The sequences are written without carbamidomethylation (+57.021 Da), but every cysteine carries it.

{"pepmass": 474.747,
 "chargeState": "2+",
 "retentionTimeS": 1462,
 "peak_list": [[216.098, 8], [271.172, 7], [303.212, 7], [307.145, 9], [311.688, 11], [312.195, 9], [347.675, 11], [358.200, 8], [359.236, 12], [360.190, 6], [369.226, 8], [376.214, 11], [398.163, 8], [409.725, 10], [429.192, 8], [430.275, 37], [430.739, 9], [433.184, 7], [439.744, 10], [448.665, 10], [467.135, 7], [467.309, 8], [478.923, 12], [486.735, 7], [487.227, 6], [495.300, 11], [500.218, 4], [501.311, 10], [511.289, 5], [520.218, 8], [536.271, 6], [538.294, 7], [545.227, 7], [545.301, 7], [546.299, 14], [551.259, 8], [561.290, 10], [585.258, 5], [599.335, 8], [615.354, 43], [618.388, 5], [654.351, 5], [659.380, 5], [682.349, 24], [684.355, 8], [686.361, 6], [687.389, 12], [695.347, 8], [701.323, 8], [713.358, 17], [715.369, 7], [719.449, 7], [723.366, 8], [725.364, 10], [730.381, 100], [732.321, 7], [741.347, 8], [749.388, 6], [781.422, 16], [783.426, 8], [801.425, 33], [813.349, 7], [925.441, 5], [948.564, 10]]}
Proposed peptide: FADNAAAIR
Estimated confidence: 0.99
Close rivals: n/a
Modified residues: none; Elemental formula: C41H65N13O13; Theoretical neutral mass: 947.4825 Da; Cleavages seen: 5 of 8; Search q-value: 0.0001; Order not fixed by the main ion series: F1-A2, A7-R9
Fragment matches: 271.17 y2-17, 359.24 y3, 430.28 y4, 501.31 y5, 615.35 y6, 713.36 y7-17, 730.38 y7

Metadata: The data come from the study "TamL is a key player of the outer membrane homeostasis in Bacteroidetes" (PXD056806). Sample: Flavobacterium johnsoniae. Experimental condition: medium: CYE medium. The peptides come from proteins digested with trypsin. Spectra from timsTOF Pro.